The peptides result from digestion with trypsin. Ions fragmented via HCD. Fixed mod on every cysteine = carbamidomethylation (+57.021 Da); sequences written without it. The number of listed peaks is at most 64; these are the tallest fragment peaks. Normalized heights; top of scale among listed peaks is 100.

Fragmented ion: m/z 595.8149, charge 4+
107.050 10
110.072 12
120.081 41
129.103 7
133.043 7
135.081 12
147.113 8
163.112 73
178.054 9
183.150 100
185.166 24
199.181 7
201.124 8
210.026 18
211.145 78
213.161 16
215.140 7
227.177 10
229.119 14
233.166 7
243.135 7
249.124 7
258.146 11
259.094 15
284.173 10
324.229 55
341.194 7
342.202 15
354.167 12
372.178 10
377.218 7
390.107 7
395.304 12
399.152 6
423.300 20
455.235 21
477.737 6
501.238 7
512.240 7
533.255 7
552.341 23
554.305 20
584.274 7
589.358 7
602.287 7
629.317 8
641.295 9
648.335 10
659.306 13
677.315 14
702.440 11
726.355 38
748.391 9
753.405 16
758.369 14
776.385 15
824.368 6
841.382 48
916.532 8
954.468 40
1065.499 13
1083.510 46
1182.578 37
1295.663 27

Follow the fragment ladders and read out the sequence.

Precursor m/z 595.8149 at 4+ works out to 2379.230 Da neutral mass.

y ladder (C-terminus first), start = water + proton (19.018):
y1 147.113: +128.095 = K
y2 284.173: +137.060 = H
y3 341.194: +57.021 = G
y4 455.235: +114.041 = N
y5 554.305: +99.070 = V
y7 726.355: +172.050 = a gap, perhaps D + G
y8 841.382: +115.027 = D
y9 954.468: +113.086 = L/I
y10 1083.510: +129.042 = E
y11 1182.578: +99.068 = V
y12 1295.663: +113.085 = L/I
Between the last y ion and the whole peptide (MH+): 1084.57 = a stretch that the mass alone does not identify

b series, read from the N-terminus, beginning at a proton (1.007):
b2 259.094: +258.087 = perhaps E + E
b3 372.178: +113.084 = L/I
b 677.315: +305.137 = a stretch that the mass alone does not identify
b 776.385: +99.070 = V

b 776.385 plus y 1295.663 differs from the neutral mass plus two protons by 309.20 = a stretch that the mass alone does not identify

Together the steps give (258.087 Da)L(305.137 Da)V(309.20 Da)LVELD(172.050 Da)VNGHK, with each open stretch written as its mass. Any L could be I.

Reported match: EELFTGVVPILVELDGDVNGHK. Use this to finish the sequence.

The gap of 258.087 is EE, calculated 258.085.
The gap of 305.137 is FTG, calculated 305.138.
The gap of 309.20 is VPI, calculated 309.205.
The gap of 172.050 is GD, calculated 172.048.
Calculated mass 2379.232 Da; observed 2379.230 Da.

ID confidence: secure
Fragment ions: 183.150 = int PI-CO, 211.145 = int PI, 324.229 = int PIL, 841.382 = y8, 1083.510 = y10, 120.081 = imm(F), 954.468 = y9, 726.355 = y7, 1182.578 = y11, 1295.663 = y12, 185.166 = int LV-CO, 552.341 = int PILVE, 455.235 = y4, 423.300 = int VPIL, 554.305 = y5, 213.161 = int LV, 753.405 = y14(2+), 342.202 = int LVE, 259.094 = b2, 776.385 = b7, 677.315 = b6, 758.369 = b7-H2O, 229.119 = int VE, 659.306 = b6-H2O, 1065.499 = y10-H2O, 354.167 = b3-H2O, 110.072 = imm(H), 258.146 = int TGV, 648.335 = y12(2+), 227.177 = int IL, 372.178 = b3, 284.173 = y2, 748.391 = a7, 147.113 = y1, 201.124 = int VE-CO, 533.255 = y10-H2O(2+), 341.194 = y3, 501.238 = b4-H2O, 602.287 = b5-H2O, 249.124 = int FT, 199.181 = int IL-CO, 243.135 = int EL, 215.140 = int EL-CO, 129.103 = y1-H2O, 477.737 = y9(2+)